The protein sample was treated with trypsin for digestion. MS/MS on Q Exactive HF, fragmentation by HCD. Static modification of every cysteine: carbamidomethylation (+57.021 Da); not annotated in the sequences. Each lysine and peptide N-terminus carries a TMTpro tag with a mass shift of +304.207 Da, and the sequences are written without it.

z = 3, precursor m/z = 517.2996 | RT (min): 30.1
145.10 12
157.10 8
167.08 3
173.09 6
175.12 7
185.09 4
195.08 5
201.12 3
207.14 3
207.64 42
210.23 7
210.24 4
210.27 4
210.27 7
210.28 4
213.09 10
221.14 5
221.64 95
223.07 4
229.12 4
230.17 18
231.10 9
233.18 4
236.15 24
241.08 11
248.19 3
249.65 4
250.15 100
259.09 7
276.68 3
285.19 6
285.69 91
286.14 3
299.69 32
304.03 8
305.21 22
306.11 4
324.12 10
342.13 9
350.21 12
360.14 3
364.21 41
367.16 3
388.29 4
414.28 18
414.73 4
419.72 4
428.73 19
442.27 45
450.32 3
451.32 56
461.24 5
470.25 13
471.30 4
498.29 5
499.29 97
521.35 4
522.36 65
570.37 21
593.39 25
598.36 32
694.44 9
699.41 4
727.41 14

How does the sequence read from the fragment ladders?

The 3+ precursor at m/z 517.2996 corresponds to a neutral mass of 1548.877 Da.

y-ion series, C-terminus onward, starting at 19.018 (water plus a proton):
y1 451.32: +432.30 = K(+304.21)
y2 522.36: +71.04 = A
y3 593.39: +71.03 = A
y4 694.44: +101.05 = T
The last y ion falls 855.44 short of MH+, which corresponds to a gap, not read here

b series | from N-terminus | start H+ (1.007):
b1 442.27: +441.26 = H with the terminal +304.21
b2 499.29: +57.02 = G
b3 598.36: +99.07 = V
b4 727.41: +129.05 = E

Given the precursor mass, the b ion at 727.41 and the y ion at 694.44 break bonds that are 129.04 apart: E

Record: peptide HGVEETAAK, matched; mass 1548.876 Da, calculated.

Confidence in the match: 99%
Fragment matches: 250.15 (b2 2+); 499.29 (b2); 221.64 (b1 2+); 522.36 (y2); 451.32 (y1); 442.27 (b1); 364.21 (b4 2+); 598.36 (b3); 299.69 (b3 2+); 593.39 (y3); 305.21 (tag ion); 570.37 (a3); 428.73 (b5 2+); 414.28 (a1); 727.41 (b4); 470.25 (b6-H2O 2+); 145.10 (TA-CO internal); 241.08 (EE-H2O internal); 213.09 (ET-H2O internal); 231.10 (ET internal); 694.44 (y4); 342.13 (EET-H2O internal); 157.10 (GV internal); 259.09 (EE internal); 173.09 (TA internal); 471.30 (a2); 419.72 (b5-H2O 2+); 699.41 (a4); 229.12 (VE internal); 201.12 (VE-CO internal); 286.14 (GVE internal); 360.14 (EET internal)